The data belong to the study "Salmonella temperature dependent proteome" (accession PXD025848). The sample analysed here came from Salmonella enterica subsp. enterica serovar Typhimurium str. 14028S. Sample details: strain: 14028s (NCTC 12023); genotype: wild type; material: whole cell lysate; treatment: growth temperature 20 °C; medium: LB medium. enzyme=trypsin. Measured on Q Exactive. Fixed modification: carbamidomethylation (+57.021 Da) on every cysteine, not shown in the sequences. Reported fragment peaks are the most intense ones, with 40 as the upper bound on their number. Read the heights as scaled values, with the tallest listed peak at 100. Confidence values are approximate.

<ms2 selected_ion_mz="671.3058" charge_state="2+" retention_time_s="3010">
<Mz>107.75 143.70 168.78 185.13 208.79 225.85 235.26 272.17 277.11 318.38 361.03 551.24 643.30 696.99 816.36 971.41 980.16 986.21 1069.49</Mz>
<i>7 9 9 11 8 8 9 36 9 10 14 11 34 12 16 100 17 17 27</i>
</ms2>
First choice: ALADPCAPCNPR
Conf.: 90%
Competing matches: none
Mods: only the fixed ones
Elemental formula: C54H88N18O18S2
Calculated mass: 1340.5965 Da
Explained intensity: 50%
Observed mass: 1340.597 Da
Residues the ladder does not order: A1-L2, A3-D4, P5-A7, P8-N10, P11-R12
Fragment ions: 185.13 is b2 | 272.17 is y2 | 643.30 is y5 | 971.41 is y8